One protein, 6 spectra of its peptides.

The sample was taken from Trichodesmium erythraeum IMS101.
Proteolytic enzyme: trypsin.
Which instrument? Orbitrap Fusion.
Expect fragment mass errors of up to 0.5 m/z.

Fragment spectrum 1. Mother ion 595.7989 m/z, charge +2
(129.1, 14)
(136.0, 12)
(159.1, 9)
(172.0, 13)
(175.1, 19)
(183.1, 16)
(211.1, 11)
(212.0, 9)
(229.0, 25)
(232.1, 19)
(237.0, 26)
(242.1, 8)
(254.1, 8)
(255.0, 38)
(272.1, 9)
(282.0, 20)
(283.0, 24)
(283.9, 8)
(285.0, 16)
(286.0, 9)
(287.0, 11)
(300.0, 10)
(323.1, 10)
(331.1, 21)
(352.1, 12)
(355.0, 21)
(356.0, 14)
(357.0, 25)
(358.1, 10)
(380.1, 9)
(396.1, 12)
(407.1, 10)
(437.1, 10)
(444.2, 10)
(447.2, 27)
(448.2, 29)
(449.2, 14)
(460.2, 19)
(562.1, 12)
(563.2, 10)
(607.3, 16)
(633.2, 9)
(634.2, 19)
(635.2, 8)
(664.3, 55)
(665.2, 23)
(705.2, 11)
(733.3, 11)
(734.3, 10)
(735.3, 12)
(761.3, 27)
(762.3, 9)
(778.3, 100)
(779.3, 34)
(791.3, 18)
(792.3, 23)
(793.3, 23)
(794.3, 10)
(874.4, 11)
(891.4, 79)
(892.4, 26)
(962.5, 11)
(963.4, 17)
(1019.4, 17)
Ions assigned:
172.0: b(2)
175.1: y(1)
211.1: b(3)-H2O
229.0: b(3)
232.1: y(2)
272.1: a(4)
282.0: b(4)-H2O
283.0: b(4)-NH3
300.0: b(4)
331.1: y(3)
396.1: b(5)-NH3
460.2: y(4)
607.3: y(5)
664.3: y(6)
665.2: y(6) iso1
761.3: y(7)-NH3
762.3: y(7)-NH3 iso1
778.3: y(7)
779.3: y(7) iso1
874.4: y(8)-NH3
891.4: y(8)
892.4: y(8) iso1
962.5: y(9)
1019.4: y(10)
Ranked matches:
1) GNGALNGFEVGR	0.99

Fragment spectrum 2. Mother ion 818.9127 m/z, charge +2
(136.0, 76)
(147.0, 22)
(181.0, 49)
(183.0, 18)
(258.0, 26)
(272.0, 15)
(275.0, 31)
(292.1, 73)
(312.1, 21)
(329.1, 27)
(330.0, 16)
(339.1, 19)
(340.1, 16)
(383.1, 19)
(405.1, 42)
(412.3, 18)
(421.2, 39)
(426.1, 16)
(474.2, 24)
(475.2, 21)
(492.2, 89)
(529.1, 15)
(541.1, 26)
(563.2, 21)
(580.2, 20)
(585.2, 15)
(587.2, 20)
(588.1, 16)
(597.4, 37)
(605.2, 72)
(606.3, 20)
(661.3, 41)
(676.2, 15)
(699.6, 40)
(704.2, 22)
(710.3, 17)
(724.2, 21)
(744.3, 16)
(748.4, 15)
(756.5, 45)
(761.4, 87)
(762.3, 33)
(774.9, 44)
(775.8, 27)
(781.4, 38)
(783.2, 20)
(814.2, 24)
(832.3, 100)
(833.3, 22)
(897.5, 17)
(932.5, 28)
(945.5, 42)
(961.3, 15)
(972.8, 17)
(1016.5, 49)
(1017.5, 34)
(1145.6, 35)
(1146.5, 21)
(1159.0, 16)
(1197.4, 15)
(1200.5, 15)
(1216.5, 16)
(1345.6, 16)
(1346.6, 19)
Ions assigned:
147.0: y(1)
275.0: b(2)-NH3
292.1: b(2)
405.1: y(4)
421.2: b(3)
474.2: b(4)-H2O or y(5)-H2O
492.2: y(5) or b(4)
587.2: y(6)-H2O
605.2: y(6)
606.3: y(6) iso1
704.2: y(7)
744.3: y(8)-NH3
761.4: y(8)
762.3: y(8) iso1
832.3: y(9)
833.3: y(9) iso1
945.5: y(10)
1016.5: y(11)
1017.5: y(11) iso1
1145.6: y(12)
1146.5: y(12) iso1
1216.5: y(13)
1345.6: y(14)
1346.6: b(13)
Ranked matches:
1) YQEAEAIAGVISNGSK	0.99

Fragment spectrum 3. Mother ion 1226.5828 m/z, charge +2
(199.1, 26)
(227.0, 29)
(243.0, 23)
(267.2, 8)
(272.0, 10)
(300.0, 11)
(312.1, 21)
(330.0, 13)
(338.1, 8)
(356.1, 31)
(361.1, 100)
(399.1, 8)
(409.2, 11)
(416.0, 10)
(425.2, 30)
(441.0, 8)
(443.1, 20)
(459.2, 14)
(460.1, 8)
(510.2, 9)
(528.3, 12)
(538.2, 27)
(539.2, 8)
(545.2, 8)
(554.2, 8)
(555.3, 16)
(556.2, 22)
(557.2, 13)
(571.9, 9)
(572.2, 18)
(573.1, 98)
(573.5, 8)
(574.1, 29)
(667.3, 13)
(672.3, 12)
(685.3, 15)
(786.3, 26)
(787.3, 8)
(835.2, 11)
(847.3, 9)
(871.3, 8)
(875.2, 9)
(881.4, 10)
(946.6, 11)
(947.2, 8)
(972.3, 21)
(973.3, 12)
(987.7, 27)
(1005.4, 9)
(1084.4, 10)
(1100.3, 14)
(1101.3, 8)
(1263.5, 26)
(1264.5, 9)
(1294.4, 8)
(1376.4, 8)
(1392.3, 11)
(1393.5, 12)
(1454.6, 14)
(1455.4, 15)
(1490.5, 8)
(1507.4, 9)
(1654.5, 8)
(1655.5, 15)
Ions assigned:
199.1: a(2)
227.0: b(2)
338.1: b(3)-H2O
356.1: b(3)
361.1: y(3)
425.2: b(4)-H2O
443.1: b(4)
459.2: y(4)-NH3
528.3: a(5)
538.2: b(5)-H2O
539.2: b(5)-H2O iso1
556.2: b(5)
573.1: y(5)
667.3: b(6)-H2O
672.3: y(6)
685.3: b(6)
786.3: y(7)
787.3: y(7) iso1
972.3: y(9)
973.3: y(9) iso1
1005.4: y(17)++
1100.3: y(10)
1101.3: y(10) iso1
1263.5: y(11)
1264.5: y(11) iso1
1490.5: y(13)-NH3
1507.4: y(13)
1654.5: y(14)
Ranked matches:
1) LLESIELFDEYQGENVPDGER	0.99

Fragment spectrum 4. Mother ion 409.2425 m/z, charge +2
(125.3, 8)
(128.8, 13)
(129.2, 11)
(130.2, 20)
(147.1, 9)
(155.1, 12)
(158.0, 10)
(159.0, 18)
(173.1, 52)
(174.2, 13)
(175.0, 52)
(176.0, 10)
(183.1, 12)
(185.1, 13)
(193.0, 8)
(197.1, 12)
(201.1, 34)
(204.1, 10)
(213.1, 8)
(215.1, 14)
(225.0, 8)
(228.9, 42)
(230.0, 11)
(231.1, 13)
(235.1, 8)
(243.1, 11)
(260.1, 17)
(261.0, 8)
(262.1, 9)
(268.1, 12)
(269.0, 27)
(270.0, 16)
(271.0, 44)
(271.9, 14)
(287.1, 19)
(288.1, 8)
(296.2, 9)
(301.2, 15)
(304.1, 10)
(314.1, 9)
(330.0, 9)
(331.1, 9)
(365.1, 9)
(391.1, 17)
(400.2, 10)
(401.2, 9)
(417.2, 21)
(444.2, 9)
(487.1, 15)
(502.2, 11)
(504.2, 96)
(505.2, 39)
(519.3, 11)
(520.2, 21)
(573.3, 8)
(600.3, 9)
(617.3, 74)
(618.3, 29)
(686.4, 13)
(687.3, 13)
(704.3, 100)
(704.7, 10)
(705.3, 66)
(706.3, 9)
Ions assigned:
158.0: y(1)-NH3
173.1: a(2)
175.0: y(1)
183.1: b(2)-H2O
201.1: b(2)
287.1: y(2)-NH3
296.2: b(3)-H2O
304.1: y(2)
314.1: b(3)
417.2: y(3)
487.1: y(4)-NH3
504.2: y(4)
505.2: y(4) iso1
600.3: y(5)-NH3
617.3: y(5)
618.3: y(5) iso1
704.3: y(6)
Ranked matches:
1) LSLSLER	0.99

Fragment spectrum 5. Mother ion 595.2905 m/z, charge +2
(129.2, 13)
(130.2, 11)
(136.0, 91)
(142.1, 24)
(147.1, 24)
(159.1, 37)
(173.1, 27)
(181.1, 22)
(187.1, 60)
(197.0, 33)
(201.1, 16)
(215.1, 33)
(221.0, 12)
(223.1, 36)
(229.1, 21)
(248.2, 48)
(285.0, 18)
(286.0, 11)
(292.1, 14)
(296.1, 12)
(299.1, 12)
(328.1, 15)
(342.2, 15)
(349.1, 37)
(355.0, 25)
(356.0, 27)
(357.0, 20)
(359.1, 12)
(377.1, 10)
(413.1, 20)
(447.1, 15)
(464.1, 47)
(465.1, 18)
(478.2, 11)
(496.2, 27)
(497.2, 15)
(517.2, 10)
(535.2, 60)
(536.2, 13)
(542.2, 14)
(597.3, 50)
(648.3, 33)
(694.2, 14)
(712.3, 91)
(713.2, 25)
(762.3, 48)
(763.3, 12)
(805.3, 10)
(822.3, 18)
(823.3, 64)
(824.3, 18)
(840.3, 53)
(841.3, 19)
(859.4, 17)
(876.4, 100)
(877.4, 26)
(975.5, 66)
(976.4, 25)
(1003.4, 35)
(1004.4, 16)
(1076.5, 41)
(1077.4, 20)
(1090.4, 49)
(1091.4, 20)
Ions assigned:
136.0: immonium Y
147.1: y(1)
159.1: a(2)
187.1: b(2)
248.2: y(2)
299.1: y(5)++
349.1: y(3)
478.2: b(4) or y(4)-H2O
496.2: y(4)
597.3: y(5)
694.2: b(6)
712.3: y(6)
713.2: y(6) iso1
822.3: y(7)-H2O
823.3: b(7)-H2O or y(7)-NH3
840.3: y(7)
1003.4: y(8)
1004.4: y(8) iso1
1090.4: y(9)
1091.4: y(9) iso1
Ranked matches:
1) VSYQDTFTTK	0.99

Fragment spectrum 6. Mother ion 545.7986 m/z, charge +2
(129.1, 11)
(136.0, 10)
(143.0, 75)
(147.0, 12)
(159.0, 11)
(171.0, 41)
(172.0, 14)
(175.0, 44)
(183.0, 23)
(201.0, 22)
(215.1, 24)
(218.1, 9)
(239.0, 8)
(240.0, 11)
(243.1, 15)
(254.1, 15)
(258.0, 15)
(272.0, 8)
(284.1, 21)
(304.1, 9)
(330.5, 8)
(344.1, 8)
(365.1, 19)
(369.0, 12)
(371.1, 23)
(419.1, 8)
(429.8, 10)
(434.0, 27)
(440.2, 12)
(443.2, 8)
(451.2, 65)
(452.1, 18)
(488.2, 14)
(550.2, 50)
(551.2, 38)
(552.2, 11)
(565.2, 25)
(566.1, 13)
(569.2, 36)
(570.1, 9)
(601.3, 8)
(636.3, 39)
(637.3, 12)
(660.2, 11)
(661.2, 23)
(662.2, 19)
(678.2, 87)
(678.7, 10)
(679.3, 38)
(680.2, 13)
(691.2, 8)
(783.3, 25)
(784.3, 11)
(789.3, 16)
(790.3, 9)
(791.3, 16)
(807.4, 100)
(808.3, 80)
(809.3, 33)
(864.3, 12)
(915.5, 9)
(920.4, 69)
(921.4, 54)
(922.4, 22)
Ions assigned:
143.0: a(2)
171.0: b(2)
175.0: y(1)
284.1: b(3)
304.1: y(2)
451.2: y(3)
452.1: y(3) iso1
550.2: y(4)
660.2: y(5)-H2O
661.2: y(5)-NH3
678.2: y(5)
789.3: y(6)-H2O
807.4: y(6)
920.4: y(7)
Ranked matches:
1) GILEQVFER	0.99

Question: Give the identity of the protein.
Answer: Phenylalanine--tRNA ligase beta subunit (pheT, Q113M0).

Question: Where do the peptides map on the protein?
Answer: VSYQDTFTTK (399-408), LSLSLER (418-424), GNGALNGFEVGR (583-594), YQEAEAIAGVISNGSK (603-618), GILEQVFER (636-644), LLESIELFDEYQGENVPDGER (756-776).

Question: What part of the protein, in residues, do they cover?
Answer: Sequence coverage is 9% (75 of 817 residues).